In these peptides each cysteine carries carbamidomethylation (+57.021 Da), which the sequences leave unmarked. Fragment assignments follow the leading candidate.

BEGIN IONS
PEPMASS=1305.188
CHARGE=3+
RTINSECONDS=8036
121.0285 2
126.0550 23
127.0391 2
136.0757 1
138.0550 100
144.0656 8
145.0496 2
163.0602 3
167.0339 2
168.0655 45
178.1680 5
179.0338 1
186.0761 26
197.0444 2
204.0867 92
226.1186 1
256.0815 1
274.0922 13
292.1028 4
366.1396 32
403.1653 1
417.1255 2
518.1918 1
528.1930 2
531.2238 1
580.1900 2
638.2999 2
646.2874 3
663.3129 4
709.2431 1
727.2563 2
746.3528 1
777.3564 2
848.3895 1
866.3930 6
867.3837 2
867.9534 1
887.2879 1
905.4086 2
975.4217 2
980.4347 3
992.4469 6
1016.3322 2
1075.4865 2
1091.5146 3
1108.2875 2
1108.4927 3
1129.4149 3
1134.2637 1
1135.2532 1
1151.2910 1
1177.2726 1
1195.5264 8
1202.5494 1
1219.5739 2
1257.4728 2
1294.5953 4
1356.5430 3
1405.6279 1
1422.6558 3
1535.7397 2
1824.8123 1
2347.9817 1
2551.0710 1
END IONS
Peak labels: 663.3129 y(6); 777.3564 y(7) +N; 848.3895 y(8) +A; 905.4086 y(9) +G; 992.4469 y(10) +S; 1091.5146 y(11) +V; 1219.5739 y(12) +Q; 417.1255 b(4); 580.1900 b(5) +Y; 727.2563 b(6) +F; 887.2879 b(7) +C; 1016.3322 b(8) +E; 1129.4149 b(9) +L; 1257.4728 b(10) +Q; 1356.5430 b(11) +V; 646.2874 y(6)-NH3; 975.4217 y(10)-NH3; 1202.5494 y(12)-NH3; 709.2431 b(6)-H2O; 138.0550 HexNAc fragment; 144.0656 HexNAc fragment; 168.0655 HexNAc-2H2O; 186.0761 HexNAc-H2O; 204.0867 HexNAc; 366.1396 HexHexNAc; 528.1930 Hex2HexNAc; 2347.9817 Y0; 2551.0710 Y1; 403.1653 internal-CEL; 531.2238 internal-CELQ; 136.0757 imm Y
Shortlist: {"DEGDYFCELQVSGANPMSSNK carrying about 1566 Da of N-glycan of unsettled composition": "high"}
Neutral mass: 3912.542 Da

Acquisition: Recorded for this sample: organism: Mus musculus; material: brain; treatment: untreated; extract: C18 desalting, MAX then HILIC glycopeptide enrichment. Peptides were produced with trypsin as the protease. Instrument and fragmentation method: Orbitrap Fusion Lumos, HCD.